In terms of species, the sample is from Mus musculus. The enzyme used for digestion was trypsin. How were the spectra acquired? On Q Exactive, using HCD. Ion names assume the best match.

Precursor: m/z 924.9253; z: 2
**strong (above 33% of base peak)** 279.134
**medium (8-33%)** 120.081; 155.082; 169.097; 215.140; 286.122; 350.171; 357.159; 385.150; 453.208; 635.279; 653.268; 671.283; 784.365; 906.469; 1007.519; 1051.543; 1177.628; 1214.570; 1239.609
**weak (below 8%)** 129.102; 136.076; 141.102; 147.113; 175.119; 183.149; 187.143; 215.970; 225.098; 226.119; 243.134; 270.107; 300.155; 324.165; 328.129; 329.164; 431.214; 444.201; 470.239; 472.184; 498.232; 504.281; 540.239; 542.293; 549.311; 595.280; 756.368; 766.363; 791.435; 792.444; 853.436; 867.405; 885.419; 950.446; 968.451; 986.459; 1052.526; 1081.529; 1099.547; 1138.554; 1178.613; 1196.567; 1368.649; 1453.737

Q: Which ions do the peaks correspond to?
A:
y2 +PY 279.13
y3 +A 350.17
y6 +PGM 635.28
b2 +HS 225.10
b3 +V 324.17
b4 +E 453.21
b5 +S 540.24
b6 +M 671.28
b7 +I 784.37
b8 +T 885.42
b9 +T 986.46
b10 +L 1099.55
b11 +D 1214.57
b13 +PG 1368.65
b6-H2O 653.27
b7-H2O 766.36
b8-H2O 867.41
b9-H2O 968.45
b10-H2O 1081.53
b11-H2O 1196.57
a7 756.37
int AP-CO 141.10
int PG 155.08
int AP 169.10
int IT-CO 187.14
int IT 215.14
int DPG 270.11
int PGM 286.12
int PGMA 357.16
int TTLD 431.21
Imm-Y 136.08

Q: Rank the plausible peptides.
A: HSVESMITTLDPGMAPY
Chance of being right: 0.99

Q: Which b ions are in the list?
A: b2, b3, b4, b5, b6, b7, b8, b9, b10, b11 and b13.